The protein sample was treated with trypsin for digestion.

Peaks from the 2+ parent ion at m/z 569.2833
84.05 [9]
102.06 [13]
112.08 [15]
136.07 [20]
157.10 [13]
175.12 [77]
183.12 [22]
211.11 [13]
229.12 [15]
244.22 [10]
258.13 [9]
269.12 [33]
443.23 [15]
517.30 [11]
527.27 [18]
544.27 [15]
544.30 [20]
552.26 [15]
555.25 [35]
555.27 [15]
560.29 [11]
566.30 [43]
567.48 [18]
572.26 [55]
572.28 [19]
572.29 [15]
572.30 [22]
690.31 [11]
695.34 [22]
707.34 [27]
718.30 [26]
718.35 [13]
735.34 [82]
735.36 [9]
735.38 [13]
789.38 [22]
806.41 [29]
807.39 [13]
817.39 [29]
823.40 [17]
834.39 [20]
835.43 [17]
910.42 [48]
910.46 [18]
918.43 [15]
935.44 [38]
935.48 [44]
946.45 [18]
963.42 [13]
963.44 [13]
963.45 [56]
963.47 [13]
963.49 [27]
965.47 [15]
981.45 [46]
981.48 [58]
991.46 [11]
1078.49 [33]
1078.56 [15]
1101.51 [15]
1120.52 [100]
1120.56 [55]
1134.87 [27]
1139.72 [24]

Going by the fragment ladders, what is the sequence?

Converting the precursor at m/z 569.2833 (2+) to neutral mass gives 1136.552 Da.

The y series is read from the C-terminus and starts from water plus a proton (19.018):
y1 175.12: +156.10 = R
y ion 566.30: +391.18 = residues left unassigned
y ion 695.34: +129.04 = E
y ion 823.40: +128.06 = Q
y ion 910.42: +87.02 = S
y ion 981.45: +71.03 = A
Interval from the last y ion to the full peptide (MH+): 156.11 = R

Beginning at a proton (1.007), read the b ions from the N-terminus:
b ion 443.23: +442.22 = residues left unassigned
b ion 572.28: +129.05 = E
b ion 735.34: +163.06 = Y
b ion 963.45: +228.11 = maybe D + L/I, or E + V, or M + P; order not shown
Delta mass, final b ion to full peptide (MH+ minus water): 156.10 = R

Partial sequence: RASQEY(228.11 Da)R.

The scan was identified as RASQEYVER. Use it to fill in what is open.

The gap of 228.11 is VE, calculated 228.111.
Calculated mass 1136.557 Da; observed 1136.552 Da.

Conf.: confident
Peak assignments: y1 175.12; y4 566.30; y5 695.34; y6 823.40; y7 910.42; y8 981.45; b4 443.23; b5 572.28; b6 735.34; b8 963.45; b5-NH3 555.25; b7-NH3 817.39; p-H2O 2+ 560.29; Imm-E 102.06; Imm-Y 136.07